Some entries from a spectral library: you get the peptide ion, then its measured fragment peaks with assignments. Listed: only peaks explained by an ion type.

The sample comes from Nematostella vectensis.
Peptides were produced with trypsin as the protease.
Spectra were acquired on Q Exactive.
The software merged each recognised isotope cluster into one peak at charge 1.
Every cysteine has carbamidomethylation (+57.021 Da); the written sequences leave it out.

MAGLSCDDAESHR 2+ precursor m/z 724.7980
[
- [104.053,11] Imm-M
- [110.071,2] Imm-H
- [129.113,1] Imm-R
- [143.118,10] int(GL-28)
- [171.113,2] int(GL)
- [175.090,19] a2
- [175.119,15] y1
- [203.085,31] b2
- [240.135,1] int(GLS-18)
- [242.149,2] int(AGL)
- [248.071,2] int(SC)
- [258.144,3] int(GLS)
- [260.106,63] b3
- [312.178,7] y2
- [329.184,2] int(AGLS)
- [399.210,21] y3
- [495.193,6] y8^2
- [528.252,6] y4
- [529.701,2] y9-18^2
- [599.290,18] y5
- [614.754,2] y11-18^2
- [659.271,6] y12^2
- [714.316,16] y6
- [829.342,20] y7
- [989.374,29] y8
- [1058.389,3] y9-18
- [1076.404,100] y9
- [1246.513,35] y11
]
Certainty: secure, 99%

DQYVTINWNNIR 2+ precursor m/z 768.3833
[
- [136.076,19] Imm-Y
- [159.092,4] Imm-W
- [173.129,1] int(VT-28)
- [175.119,10] y1
- [187.144,2] int(TI-28)
- [197.128,2] int(TI-18)
- [201.123,3] int(VT)
- [215.139,1] int(TI)
- [216.098,5] a2
- [226.082,9] b2-18
- [227.066,11] b2-17
- [235.143,8] int(YV-28)
- [244.093,100] b2
- [263.138,5] int(YV)
- [288.203,3] y2
- [329.183,1] int(TIN)
- [346.176,5] int(YVT-18)
- [364.188,3] int(YVT)
- [390.132,3] b3-17
- [402.245,3] y3
- [407.156,35] b3
- [478.230,2] a4
- [506.230,5] b4
- [516.289,6] y4
- [589.261,3] b5-18
- [607.269,2] b5
- [685.347,1] y5-17
- [702.368,13] y5
- [799.381,4] y6-17
- [816.410,38] y6
- [929.494,19] y7
- [1013.510,3] y8-17
- [1030.542,70] y8
- [1129.606,26] y9
- [1292.671,23] y10
]
Certainty: secure, 99%

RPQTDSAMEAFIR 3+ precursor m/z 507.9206
[
- [120.081,85] Imm-F
- [175.119,85] y1
- [288.202,20] y2
- [435.272,36] y3
- [506.309,58] y4
- [635.351,93] y5
- [667.313,29] b6-18
- [685.325,36] b6
- [728.367,37] a7
- [756.363,100] b7
- [766.391,38] y6
]
Certainty: secure, 99%

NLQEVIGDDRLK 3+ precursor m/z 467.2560
[
- [101.071,14] Imm-Q
- [102.055,7] Imm-E
- [129.102,19] y1-18
- [130.086,8] y1-17
- [147.113,9] y1
- [200.139,77] a2
- [201.123,12] int(EV-28)
- [228.134,12] b2
- [229.117,8] int(EV)
- [230.113,9] int(QE-28)
- [240.097,9] int(QE-18)
- [242.150,6] int(LQ)
- [258.109,18] int(QE)
- [339.166,14] b3-17
- [357.177,9] int(QEV)
- [416.297,12] y3
- [513.780,12] y9-18^2
- [522.789,8] y9^2
- [531.326,43] y4
- [646.354,8] y5
- [685.364,7] y6-18
- [703.372,100] y6
- [816.456,70] y7
- [915.525,19] y8
]
Certainty: secure, 99%